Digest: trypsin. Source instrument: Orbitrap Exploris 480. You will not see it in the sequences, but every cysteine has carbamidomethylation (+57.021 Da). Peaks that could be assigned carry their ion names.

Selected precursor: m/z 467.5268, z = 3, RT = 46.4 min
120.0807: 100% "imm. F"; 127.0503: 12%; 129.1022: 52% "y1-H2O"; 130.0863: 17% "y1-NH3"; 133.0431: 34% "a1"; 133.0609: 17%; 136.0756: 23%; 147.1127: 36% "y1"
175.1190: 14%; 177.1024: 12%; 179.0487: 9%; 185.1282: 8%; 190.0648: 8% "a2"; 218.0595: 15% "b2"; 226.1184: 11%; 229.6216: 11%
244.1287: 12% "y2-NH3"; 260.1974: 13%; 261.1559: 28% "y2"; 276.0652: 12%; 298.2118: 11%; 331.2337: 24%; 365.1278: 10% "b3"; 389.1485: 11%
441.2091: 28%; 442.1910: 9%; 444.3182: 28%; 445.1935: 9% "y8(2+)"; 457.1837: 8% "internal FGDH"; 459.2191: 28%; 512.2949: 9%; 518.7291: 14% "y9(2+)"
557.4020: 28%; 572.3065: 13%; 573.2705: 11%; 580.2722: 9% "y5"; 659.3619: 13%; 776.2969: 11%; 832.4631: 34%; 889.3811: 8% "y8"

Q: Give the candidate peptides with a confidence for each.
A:
* CGFFGDHGFDNK (0.99)

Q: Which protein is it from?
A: SMB domain-containing protein (A0A8C4NZ37), residues 545 to 556 (shared; other genes: 8).